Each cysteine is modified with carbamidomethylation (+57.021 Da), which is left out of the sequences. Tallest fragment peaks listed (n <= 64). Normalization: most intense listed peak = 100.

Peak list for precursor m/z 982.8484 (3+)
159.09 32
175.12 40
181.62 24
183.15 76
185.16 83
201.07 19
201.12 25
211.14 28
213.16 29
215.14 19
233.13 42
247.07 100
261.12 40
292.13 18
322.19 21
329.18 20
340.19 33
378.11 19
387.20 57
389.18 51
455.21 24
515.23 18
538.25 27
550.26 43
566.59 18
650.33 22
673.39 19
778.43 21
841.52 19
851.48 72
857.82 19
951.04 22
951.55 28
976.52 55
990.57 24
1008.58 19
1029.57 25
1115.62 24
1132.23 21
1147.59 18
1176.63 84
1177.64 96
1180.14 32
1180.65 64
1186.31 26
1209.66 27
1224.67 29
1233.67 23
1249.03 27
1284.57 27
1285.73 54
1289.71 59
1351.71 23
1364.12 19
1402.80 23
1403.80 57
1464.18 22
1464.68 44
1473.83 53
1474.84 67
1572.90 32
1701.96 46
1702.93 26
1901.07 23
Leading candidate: MDMPLEDTISLQVALLSLAQKVYPDR
Probability: 0.99
Mods: none | Calculated mass: 2945.5242 Da | Precursor error: -0.3 ppm | Cleavages seen: 14 of 25 | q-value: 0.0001 | Observed mass: 2945.523 Da
Fragment annotation:
175.12,y1+
247.07,b2+
329.18,int. SLQ
340.19,int. PLE
378.11,b3+
387.20,y3+
455.21,int. PLED
550.26,y4+
951.04,y17++
951.55,y17++ 13C
976.52,y8+
1115.62,y20++
1176.63,y10+
1177.64,y10+ 13C
1180.14,y21++
1180.65,y21++ 13C
1289.71,y11+
1402.80,y12+
1473.83,y13+
1474.84,y13+ 13C
1572.90,y14+
1901.07,y17+

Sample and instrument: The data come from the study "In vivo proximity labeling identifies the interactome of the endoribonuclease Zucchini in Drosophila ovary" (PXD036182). The biological source of the sample is Drosophila melanogaster. Sample details: material: ovary; genotype: transgenic Zucchini-TurboID; treatment: bait: Zucchini-TurboID; extract: streptavidin-enriched biotinylated peptides. The peptides come from proteins digested with trypsin. Recorded with HCD fragmentation (instrument: Orbitrap Eclipse).